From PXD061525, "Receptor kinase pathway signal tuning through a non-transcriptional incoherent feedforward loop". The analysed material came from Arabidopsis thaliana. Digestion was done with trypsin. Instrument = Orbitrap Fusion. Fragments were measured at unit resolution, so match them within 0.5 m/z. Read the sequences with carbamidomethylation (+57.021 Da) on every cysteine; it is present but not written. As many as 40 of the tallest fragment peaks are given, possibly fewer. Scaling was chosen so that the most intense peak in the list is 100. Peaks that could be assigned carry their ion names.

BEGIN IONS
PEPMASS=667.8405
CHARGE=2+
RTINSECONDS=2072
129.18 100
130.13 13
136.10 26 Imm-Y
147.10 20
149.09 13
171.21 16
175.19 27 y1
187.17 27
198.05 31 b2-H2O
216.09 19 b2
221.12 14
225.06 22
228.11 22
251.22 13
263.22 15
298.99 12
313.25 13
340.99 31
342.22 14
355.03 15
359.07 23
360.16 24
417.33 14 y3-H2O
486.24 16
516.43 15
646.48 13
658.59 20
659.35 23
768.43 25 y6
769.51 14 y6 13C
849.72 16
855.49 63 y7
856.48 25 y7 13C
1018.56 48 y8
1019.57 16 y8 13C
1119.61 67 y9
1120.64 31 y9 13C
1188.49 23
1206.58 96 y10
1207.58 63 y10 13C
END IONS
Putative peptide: KSTYSGFELFR
Confidence: secure
Other contenders: none
Chemical formula: C62H91N15O18
Precursor mass error: -0.2 ppm
Explained intensity: 52%
Backbone bonds with an ion: 6 of 10
Observed mass: 1333.666 Da